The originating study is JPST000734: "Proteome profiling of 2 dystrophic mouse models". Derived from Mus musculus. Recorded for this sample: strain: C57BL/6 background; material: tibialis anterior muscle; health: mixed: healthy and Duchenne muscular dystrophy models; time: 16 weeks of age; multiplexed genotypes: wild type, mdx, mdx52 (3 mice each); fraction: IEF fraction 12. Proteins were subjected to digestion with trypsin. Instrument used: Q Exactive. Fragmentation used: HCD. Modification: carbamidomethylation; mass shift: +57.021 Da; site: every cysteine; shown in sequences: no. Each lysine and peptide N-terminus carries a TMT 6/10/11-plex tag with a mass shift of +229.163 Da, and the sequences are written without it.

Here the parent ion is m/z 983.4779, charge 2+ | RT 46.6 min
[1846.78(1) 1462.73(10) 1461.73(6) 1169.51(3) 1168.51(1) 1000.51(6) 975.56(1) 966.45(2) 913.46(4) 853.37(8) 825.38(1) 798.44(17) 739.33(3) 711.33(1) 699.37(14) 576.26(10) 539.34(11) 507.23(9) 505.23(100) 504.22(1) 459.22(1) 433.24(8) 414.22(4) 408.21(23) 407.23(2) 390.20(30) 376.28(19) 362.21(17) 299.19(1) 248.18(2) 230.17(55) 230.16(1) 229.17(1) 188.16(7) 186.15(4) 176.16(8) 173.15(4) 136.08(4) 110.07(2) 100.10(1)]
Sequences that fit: {"CN(+0.98)AYNISDVCYK": 0.99}
Modified residues: deamidation on N2 | Molecular formula: C79[13C]8H134N18[15N]2O27S2 | Calculated monoisotopic mass: 1964.9378 Da | Share of listed intensity explained: 78% | Protein match: Nebulin (Neb, A0A571BF58) | Location: 1281-1292 | Taxon: Mus musculus | Observed mass: 1964.941 Da
Ions assigned:
* 505.23 = b2
* 230.17 = intact tag
* 390.20 = b1
* 376.28 = y1
* 362.21 = a1
* 798.44 = y4
* 699.37 = y3
* 539.34 = y2
* 576.26 = b3
* 1462.73 = y10 isotope
* 853.37 = b5
* 1461.73 = y10
* 136.08 = Y immonium
* 913.46 = y5
* 739.33 = b4
* 966.45 = b6
* 711.33 = a4
* 1168.51 = b8
* 825.38 = a5